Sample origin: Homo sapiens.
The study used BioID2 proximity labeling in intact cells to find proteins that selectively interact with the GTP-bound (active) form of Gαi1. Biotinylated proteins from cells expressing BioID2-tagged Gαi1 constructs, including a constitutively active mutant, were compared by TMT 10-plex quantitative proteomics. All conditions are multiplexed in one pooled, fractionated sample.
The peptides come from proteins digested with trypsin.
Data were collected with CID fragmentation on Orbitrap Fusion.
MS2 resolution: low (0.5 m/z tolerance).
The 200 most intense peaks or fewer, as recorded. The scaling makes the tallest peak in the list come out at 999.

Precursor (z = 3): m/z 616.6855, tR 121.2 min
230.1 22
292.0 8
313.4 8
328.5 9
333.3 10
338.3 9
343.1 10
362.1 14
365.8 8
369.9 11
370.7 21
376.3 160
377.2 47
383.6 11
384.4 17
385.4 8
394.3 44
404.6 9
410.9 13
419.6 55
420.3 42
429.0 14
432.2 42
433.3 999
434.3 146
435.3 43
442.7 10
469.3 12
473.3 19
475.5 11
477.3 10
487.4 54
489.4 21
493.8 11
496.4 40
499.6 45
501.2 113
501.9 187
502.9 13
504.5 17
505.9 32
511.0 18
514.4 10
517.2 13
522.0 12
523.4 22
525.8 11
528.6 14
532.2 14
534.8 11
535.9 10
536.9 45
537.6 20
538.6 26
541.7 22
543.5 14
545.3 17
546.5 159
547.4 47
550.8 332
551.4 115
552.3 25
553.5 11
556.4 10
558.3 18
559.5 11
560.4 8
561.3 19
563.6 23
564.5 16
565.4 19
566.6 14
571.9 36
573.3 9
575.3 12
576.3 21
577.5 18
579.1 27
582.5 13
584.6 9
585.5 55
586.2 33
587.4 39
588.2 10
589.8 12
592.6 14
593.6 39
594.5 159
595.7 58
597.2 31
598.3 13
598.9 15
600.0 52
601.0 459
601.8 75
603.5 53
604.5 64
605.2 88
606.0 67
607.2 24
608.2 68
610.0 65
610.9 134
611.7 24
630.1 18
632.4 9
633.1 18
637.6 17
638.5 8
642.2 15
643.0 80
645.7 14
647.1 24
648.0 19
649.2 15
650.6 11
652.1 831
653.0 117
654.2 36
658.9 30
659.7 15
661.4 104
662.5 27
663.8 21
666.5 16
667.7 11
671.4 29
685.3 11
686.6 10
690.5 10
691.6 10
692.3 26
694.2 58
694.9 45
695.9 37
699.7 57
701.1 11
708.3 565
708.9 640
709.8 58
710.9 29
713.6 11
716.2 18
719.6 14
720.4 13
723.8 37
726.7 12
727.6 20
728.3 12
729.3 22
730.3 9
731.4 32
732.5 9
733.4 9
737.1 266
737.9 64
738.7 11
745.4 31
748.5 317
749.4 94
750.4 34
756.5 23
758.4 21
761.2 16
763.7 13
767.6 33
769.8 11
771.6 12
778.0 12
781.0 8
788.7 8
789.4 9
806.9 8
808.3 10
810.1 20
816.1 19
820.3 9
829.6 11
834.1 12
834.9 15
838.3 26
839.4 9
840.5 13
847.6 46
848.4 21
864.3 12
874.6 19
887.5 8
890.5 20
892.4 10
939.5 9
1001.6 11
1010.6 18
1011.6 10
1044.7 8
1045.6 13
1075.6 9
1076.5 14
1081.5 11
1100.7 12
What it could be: {"[TMT6plex]-WHTLAYVSDLGK[TMT6plex]": "confident, 99%"}
Modifications: a TMT 6/10/11-plex tag on the N-terminus and a TMT 6/10/11-plex tag on K12
Chemical formula: C81[13C]8H136N18[15N]2O22
Monoisotopic mass: 1847.0347 Da
Precursor mass error: -0.0 ppm
Share of listed intensity explained: 47%
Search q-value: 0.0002
From protein: E3 ISG15--protein ligase HERC5 (HERC5, Q9UII4)
Location: 305-316
Species: Homo sapiens
Precursor neutral mass: 1847.035 Da
Marked peaks: y1 = 376.3; y1 isotope = 377.2; y2 = 433.3; y2 isotope = 434.3; b6++ = 501.2; y7++ = 505.9; y3 = 546.5; y3 isotope = 547.4; b7++ = 550.8; b8++ = 594.5; precursor-H2O+++ = 610.9; b9-H2O++ = 643.0; b9++ = 652.1; y4 = 661.4; y4 isotope = 662.5; b10++ = 708.3; y5-NH3 = 731.4; y5-NH3 isotope = 732.5; b11++ = 737.1; y5 = 748.5; y6 = 847.6; y6 isotope = 848.4